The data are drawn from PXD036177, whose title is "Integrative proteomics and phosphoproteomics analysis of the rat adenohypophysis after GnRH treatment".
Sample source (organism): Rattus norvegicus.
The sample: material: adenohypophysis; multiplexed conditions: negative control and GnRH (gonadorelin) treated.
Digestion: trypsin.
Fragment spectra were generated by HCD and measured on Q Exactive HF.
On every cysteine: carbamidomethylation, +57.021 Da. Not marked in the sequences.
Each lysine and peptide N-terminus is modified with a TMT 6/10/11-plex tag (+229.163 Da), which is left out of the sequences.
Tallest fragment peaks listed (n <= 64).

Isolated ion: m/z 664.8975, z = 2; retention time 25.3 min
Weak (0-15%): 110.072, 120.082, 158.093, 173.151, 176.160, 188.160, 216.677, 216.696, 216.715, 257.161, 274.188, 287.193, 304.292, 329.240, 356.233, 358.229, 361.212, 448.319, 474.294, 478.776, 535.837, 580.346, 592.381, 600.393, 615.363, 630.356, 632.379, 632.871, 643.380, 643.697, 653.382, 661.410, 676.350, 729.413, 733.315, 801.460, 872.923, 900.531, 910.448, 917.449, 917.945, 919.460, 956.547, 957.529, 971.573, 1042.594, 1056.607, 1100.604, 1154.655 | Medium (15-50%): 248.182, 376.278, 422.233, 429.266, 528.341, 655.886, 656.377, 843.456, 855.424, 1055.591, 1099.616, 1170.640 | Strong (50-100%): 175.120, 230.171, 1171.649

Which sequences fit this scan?
GAAVSNNIVVR, confident

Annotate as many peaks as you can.
y1 = 175.120; y2 = 274.188; y5 = 600.393; y7 = 801.460; y8 = 900.531; y9 = 971.573; y10 = 1042.594; b1 = 287.193; b2 = 358.229; b3 = 429.266; b4 = 528.341; b5 = 615.363; b6 = 729.413; b7 = 843.456; b8 = 956.547; b9 = 1055.591; b10 = 1154.655; y1-NH3 = 158.093; y2-NH3 = 257.161; y3-NH3 = 356.233; precursor-H2O 2+ = 655.886; precursor-NH3 2+ = 656.377; whole tag = 230.171

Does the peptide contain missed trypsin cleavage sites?
None present.

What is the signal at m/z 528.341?
That's b4 at m/z 528.341, in other words the first 4 residues (GAAV), charge 1+.

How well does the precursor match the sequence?
Theory gives m/z 664.8960; the error is then +2.2 ppm.

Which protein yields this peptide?
Neuronal cell adhesion molecule (Nrcam, P97686), residues 130 to 140; the same sequence is also encoded elsewhere (other genes: 4).